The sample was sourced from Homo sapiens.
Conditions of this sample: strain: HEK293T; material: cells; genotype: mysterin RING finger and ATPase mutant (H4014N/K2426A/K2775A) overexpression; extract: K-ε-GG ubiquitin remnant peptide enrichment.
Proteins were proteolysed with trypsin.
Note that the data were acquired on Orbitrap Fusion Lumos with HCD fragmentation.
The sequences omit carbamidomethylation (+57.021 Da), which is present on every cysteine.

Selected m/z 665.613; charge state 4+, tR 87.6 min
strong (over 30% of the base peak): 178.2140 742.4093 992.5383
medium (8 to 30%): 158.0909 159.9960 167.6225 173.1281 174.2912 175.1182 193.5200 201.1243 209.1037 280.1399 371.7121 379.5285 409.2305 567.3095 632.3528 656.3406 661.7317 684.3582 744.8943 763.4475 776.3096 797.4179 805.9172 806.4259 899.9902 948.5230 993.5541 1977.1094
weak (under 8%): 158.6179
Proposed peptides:
1. AHAASVFLTLLHFDSPPIPHVPHR (confidence 0.90)
Modified residues: none; Molecular formula: C125H187N35O30; Intensity explained: 40%; Backbone bonds with an ion: 7 of 23; Protein match: Tubulin-specific chaperone D (TBCD, Q9BTW9); Residues: 919-942; Protein's organism: Homo sapiens; Neutral mass: 2658.423 Da; Residues the ladder does not order: A1-H2, A4-L8, T9-S15, P16-I18, P19-V21, P22-H23
Peak labels:
- y1-NH3+, 158.09
- y1+, 175.12
- b2+, 209.10
- b3+, 280.14
- y6++, 371.71
- y3+, 409.23
- y6+, 742.41
- b8+, 797.42
- b15++, 805.92
- b15++ M+1, 806.43
- b10-H2O+, 993.55